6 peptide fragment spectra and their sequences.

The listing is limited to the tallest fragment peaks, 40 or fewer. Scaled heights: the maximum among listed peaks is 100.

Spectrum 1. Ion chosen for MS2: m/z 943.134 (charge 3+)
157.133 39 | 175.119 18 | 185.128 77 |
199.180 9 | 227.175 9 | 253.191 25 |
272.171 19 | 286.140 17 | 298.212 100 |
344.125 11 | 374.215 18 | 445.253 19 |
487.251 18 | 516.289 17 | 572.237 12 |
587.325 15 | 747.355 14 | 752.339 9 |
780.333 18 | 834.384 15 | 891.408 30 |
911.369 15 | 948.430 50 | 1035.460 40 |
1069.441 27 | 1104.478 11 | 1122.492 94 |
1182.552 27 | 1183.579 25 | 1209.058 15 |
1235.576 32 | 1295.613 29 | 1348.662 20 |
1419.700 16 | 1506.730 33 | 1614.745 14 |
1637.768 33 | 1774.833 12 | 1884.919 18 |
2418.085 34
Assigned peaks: b3 298.212, y12 1122.492, b2 185.128, y10 948.430, y11 1035.460, a2 157.133, y16 1506.730, y17 1637.768, y13 1235.576, y9 891.408, y14 1348.662, y4 445.253, y3 374.215, y1 175.119, y5 516.289, y15 1419.700, y24^2+ 1209.058, y6 587.325, y8 834.384, y7 747.355, internal PMDLD 572.237, y18 1774.833, internal PMD 344.125, y12-H2O 1104.478, internal IL-CO 199.180, internal IL 227.175
Ranked matches:
  AILLPMDLDAHMSALLSSGGSC[+57.0215]AAAAQR	99%
Modified residues: carbamidomethylation on C22
Formula: C118H199N35O39S3
Bonds covered: 20 of 27
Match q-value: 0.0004
Precursor neutral mass: 2826.380 Da
Order taken from the database: A1-I2, P5-A10, A26-Q27

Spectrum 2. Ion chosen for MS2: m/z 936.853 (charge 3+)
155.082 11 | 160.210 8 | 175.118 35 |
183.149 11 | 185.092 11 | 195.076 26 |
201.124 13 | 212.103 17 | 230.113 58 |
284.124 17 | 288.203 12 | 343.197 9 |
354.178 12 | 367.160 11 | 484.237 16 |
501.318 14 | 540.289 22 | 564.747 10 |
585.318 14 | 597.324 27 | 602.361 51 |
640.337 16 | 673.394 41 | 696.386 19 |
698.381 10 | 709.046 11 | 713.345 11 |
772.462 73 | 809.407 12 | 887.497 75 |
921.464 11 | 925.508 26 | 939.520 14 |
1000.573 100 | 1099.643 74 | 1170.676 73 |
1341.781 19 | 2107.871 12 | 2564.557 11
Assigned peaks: y9 1000.573, y8 887.497, y10 1099.643, y7 772.462, y11 1170.676, b2 230.113, y5 602.361, y6 673.394, y1 175.118, internal PGETVL 597.324, b9 925.508, internal PGE 284.124, b2-H2O 212.103, internal PGETV 484.237, y4 501.318, internal TV 201.124, y2 288.203, b8-NH3 809.407, b7 713.345, b4-NH3 367.160, internal PG 155.082, internal VTAA 343.197
Ranked matches:
  TQPGETVLVTAAAGATGLAVIDVATNVLR	90%
Modified residues: none
Formula: C122H210N34O41
Bonds covered: 13 of 28
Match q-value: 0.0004
Precursor neutral mass: 2807.537 Da
Order taken from the database: T1-Q2, P3-V7, L8-V9, T10-L18, N26-V27

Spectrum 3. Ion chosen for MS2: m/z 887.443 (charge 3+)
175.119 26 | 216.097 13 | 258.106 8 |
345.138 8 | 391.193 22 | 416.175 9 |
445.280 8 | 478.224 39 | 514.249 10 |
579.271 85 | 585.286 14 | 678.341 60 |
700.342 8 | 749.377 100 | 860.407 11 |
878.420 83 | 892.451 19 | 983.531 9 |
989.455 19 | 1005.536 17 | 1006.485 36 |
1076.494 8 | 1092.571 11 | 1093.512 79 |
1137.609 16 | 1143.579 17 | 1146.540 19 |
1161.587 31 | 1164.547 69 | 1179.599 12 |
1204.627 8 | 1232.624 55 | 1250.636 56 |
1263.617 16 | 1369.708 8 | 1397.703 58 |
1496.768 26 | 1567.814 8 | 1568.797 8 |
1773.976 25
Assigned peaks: y7 749.377, y5 579.271, y8 878.420, y10 1093.512, y11 1164.547, y6 678.341, b14 1397.703, b13 1250.636, b13-H2O 1232.624, y4 478.224, y9 1006.485, b12-H2O 1161.587, b15 1496.768, y1 175.119, y3 391.193, y9-NH3 989.455, y11-H2O 1146.540, b9 892.451, b10 1005.536, y12 1263.617, b6 585.286, internal SQ 216.097, b12 1179.599, y8-H2O 860.407, b11 1092.571, b5 514.249, internal ASQE 416.175, internal SQE 345.138, a14 1369.708, b16 1567.814, internal QE 258.106
Ranked matches:
  AAEELALGHLSSAFVASQEAVTSSER	99%
Modified residues: none
Formula: C113H182N32O42
Bonds covered: 18 of 25
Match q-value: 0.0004
Precursor neutral mass: 2659.307 Da
Order taken from the database: A1-L5, L7-H9, S24-E25

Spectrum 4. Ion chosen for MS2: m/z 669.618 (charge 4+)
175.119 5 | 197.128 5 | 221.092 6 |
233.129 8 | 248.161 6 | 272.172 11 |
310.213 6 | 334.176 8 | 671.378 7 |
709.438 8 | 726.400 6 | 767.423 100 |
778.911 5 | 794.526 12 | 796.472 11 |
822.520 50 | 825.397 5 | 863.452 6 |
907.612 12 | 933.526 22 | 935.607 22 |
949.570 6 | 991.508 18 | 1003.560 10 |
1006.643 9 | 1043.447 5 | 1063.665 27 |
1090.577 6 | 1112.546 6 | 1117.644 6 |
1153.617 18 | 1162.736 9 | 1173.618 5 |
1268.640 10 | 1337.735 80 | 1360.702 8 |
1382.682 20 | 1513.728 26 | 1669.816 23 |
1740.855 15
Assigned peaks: y7 767.423, b7 822.520, b10 1063.665, y14 1513.728, y16 1669.816, b8 935.607, y13 1382.682, y11 1153.617, y17 1740.855, a7 794.526, a8 907.612, y2 272.172, y12 1268.640, b19^2+ 1003.560, b9 1006.643, b11 1162.736, b6 709.438, internal VP 197.128, y1 175.119
Ranked matches:
  LQLRPTLIAGVMNDSGNKPPAMVPR	99%
Modified residues: none
Formula: C116H199N35O33S2
Bonds covered: 13 of 24
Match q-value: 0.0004
Precursor neutral mass: 2674.443 Da
Order taken from the database: L1-T6, S15-K18, P20-V23

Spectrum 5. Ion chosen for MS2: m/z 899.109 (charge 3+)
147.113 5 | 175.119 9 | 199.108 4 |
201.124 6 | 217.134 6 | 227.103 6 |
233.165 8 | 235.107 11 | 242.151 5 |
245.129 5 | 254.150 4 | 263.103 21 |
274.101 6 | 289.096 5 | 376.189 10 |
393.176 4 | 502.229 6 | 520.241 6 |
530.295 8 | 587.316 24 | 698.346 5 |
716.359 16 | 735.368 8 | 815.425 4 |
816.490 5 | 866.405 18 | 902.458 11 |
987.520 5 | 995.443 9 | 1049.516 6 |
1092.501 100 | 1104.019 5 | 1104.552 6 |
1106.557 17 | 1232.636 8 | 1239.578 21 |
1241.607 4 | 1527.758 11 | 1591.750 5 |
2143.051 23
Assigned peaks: y9 1092.501, y10 1239.578, y7 866.405, y1 175.119, y8 995.443, y6 735.368, internal QFPE 502.229, internal GLA 242.151, internal GPV 254.150
Ranked matches:
  LGLATGPVLFAC[+57.0215]QQFPEMNAMIMR	90%
Modified residues: carbamidomethylation on C12
Formula: C119H191N31O32S4
Bonds covered: 6 of 23
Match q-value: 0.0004
Precursor neutral mass: 2694.305 Da
Order taken from the database: L1-Q14, N19-M23
Probable second peptide in the scan: SADFVVEAIGDDVGTLGFSVEGPSQAK, charge 3, m/z 899.11; its peaks: y1 147.113, b5 520.241, y5 530.295, y6 587.316, y7 716.359, y8 815.425, y9 902.458, y11 1106.557

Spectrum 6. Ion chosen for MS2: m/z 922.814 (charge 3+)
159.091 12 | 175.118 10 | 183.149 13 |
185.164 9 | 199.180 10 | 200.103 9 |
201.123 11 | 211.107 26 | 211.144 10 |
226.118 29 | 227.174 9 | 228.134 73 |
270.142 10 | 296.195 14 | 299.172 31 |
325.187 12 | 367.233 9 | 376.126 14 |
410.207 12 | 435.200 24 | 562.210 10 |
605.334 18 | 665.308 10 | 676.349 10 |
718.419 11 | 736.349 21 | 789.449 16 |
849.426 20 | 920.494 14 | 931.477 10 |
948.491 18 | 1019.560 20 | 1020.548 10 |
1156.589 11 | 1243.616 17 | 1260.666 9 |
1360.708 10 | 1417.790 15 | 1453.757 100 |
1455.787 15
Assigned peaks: y13 1453.757, b2 228.134, internal INA 299.172, b2-NH3 211.107, y3 435.200, y6 736.349, y7 849.426, y8 948.491, internal PISHAV 605.334, y11 1243.616, internal C[+57.0215]SQ 376.126, internal LP-CO 183.149, imm(W) 159.091, y10 1156.589, internal IS 201.123, y5 665.308, y8-NH3 931.477, internal LP 211.144
Ranked matches:
  VQINAIC[+57.0215]SQWLPISHAVLAMVC[+57.0215]QK	90%
Modified residues: carbamidomethylation on C7 and carbamidomethylation on C22
Formula: C122H200N34O33S3
Bonds covered: 9 of 23
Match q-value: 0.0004
Precursor neutral mass: 2765.420 Da
Order taken from the database: V1-Q2, I3-L11, P12-I13, H15-A16, M20-V21, C22-K24

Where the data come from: The sample under study is from Cricetulus griseus. The study asks why mutant Chinese hamster ovary cells (CHO-MG) take up less polyamine and resist the polyamine synthesis inhibitor MGBG. Label-free membrane proteomics compared four biological replicates each of wild-type CHO and CHO-MG cells, alongside genome sequencing and knockdown or complementation of ATP13A3. Enzyme: trypsin. The measurements were made on Q Exactive HF. Where isotope peaks gave a fragment's charge, it was converted to its singly charged m/z.